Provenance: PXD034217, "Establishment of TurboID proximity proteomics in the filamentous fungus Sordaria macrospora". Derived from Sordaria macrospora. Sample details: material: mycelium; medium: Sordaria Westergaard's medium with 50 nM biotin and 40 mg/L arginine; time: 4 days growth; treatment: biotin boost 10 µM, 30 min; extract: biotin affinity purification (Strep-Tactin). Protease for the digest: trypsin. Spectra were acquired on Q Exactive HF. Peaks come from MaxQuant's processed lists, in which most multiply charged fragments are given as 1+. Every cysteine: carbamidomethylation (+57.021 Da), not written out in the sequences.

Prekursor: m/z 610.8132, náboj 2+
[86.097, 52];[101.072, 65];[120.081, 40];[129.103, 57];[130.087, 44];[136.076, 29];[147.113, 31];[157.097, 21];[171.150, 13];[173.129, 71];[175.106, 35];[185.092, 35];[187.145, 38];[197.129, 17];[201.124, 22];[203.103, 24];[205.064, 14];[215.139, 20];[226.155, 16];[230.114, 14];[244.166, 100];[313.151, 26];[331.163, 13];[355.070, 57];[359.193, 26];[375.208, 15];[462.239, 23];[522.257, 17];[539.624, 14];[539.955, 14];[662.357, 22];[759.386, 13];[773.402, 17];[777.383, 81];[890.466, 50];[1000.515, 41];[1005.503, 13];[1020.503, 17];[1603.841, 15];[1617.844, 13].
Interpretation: TTQLN[Deamidated]SISMPK
Est. probability: 0.99
Molecular formula: C51H89N13O19S; Intensity explained: 68%; Bonds covered: 8 of 10; Protein: Uncharacterized protein (SMACR_05542, A0A8S9A1P9); Position in protein: 103-113; Species: Sordaria macrospora
Matched peaks: y1 (147.11); y2 (244.17); y3 (375.21); y4 (462.24); y6 (662.36); y7 (777.38); y8 (890.47); b2 (203.10); b3 (331.16); b7 (759.39); y1-H2O (129.10); y1-NH3 (130.09); y2-H2O (226.16); y9-H2O (1000.52); b2-H2O (185.09); b3-H2O (313.15); a2 (175.11); int(SI-CO) (173.13); int(SI) (201.12); int(TQ) (230.11); immonium L/I (86.10); immonium Q (101.07)